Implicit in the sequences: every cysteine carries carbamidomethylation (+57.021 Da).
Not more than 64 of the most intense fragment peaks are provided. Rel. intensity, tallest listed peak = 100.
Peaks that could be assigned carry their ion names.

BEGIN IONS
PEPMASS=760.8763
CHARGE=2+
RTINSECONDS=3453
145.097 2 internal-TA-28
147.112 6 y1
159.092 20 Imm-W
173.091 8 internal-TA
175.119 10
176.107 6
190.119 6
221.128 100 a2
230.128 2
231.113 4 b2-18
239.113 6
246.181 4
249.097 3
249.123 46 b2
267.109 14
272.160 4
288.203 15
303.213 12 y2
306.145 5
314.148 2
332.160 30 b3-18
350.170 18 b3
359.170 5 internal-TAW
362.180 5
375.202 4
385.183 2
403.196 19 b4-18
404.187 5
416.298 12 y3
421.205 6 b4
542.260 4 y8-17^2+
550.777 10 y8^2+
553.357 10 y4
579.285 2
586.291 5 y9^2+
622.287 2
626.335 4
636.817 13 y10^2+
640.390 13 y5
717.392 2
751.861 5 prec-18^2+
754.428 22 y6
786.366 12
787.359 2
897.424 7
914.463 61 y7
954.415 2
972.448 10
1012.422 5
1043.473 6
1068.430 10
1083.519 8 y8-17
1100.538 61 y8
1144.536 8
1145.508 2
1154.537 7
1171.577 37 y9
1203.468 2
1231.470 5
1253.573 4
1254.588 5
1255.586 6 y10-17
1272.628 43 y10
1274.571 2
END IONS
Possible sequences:
- TFTAWCNSHLRK	99%
Modifications: only the fixed ones
Chemical formula: C67H101N21O18S
Theoretical neutral mass: 1519.7354 Da
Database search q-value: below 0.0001
Measured neutral mass: 1519.738 Da

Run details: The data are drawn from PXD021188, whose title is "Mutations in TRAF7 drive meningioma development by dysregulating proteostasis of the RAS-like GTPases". organism=Homo sapiens. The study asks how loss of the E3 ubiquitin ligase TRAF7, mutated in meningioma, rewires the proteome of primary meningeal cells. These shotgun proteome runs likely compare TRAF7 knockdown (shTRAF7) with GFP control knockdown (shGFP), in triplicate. Sample conditions: material: primary meningeal cells; extract: tryptic digest, total proteome. Digestion protease: trypsin. Mass spectrometer used: Q Exactive HF.